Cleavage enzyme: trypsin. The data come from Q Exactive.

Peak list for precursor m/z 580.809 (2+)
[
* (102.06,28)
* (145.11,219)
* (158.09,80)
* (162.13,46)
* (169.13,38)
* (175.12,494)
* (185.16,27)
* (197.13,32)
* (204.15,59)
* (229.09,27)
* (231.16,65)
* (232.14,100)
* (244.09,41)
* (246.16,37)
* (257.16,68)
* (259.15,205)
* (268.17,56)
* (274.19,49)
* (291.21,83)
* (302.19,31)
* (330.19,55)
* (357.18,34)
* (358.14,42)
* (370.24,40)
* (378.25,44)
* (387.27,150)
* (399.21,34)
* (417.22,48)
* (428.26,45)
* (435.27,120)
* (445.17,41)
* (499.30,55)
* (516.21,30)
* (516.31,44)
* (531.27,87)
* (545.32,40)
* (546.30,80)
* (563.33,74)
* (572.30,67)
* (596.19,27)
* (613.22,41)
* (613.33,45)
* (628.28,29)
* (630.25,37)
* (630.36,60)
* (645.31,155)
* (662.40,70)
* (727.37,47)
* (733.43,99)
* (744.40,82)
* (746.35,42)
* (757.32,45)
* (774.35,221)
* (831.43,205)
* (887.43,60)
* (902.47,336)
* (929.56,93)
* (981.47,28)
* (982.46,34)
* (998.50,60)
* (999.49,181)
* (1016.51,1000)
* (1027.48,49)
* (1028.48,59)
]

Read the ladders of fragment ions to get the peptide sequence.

The precursor m/z of 580.809 at charge 2+ translates to a neutral mass of 1159.603 Da.

The y ions, taken from the C-terminus, build up from water plus a proton (19.018):
y1 175.12: +156.10 = R
y2 274.19: +99.07 = V
y3 387.27: +113.08 = L/I
y4 516.31: +129.04 = E
y5 630.36: +114.05 = N
y6 744.40: +114.04 = N
y7 831.43: +87.03 = S
y8 902.47: +71.04 = A
The gap from the last y ion to the whole peptide (MH+) is 258.14, which corresponds to N with the terminal +144.10

b ladder, starting at 1.007 for a proton, read from the N-terminus:
b1 259.15: +258.14 = N with the terminal +144.10
b2 330.19: +71.04 = A
b3 417.22: +87.03 = S
b4 531.27: +114.05 = N
b5 645.31: +114.04 = N
b6 774.35: +129.04 = E
b7 887.43: +113.08 = L/I
Gap between the last b ion and the whole peptide (MH+, less water): 255.17 = a gap (could be R + V, in either order)

The spectrum matches [iTRAQ4plex]-NASNNELVR, whose calculated mass is 1159.607 Da. These steps cannot tell L from I.

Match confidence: firm
Peak annotations: 102.06 -> immonium E, 145.11 -> whole tag, 158.09 -> y1-NH3+, 175.12 -> y1+, 229.09 -> internal NN, 231.16 -> a1+, 244.09 -> internal NE, 257.16 -> y2-NH3+, 259.15 -> b1+, 274.19 -> y2+, 302.19 -> a2+, 330.19 -> b2+, 357.18 -> internal NEL, 358.14 -> internal NNE, 370.24 -> y3-NH3+, 387.27 -> y3+, 399.21 -> b3-H2O+, 417.22 -> b3+, 445.17 -> internal SNNE, 516.31 -> y4+, 531.27 -> b4+, 572.30 -> parent-NH3++, 613.33 -> y5-NH3+, 628.28 -> b5-NH3+, 630.36 -> y5+, 645.31 -> b5+, 727.37 -> y6-NH3+, 744.40 -> y6+, 746.35 -> a6+, 757.32 -> b6-NH3+, 774.35 -> b6+, 831.43 -> y7+, 887.43 -> b7+, 902.47 -> y8+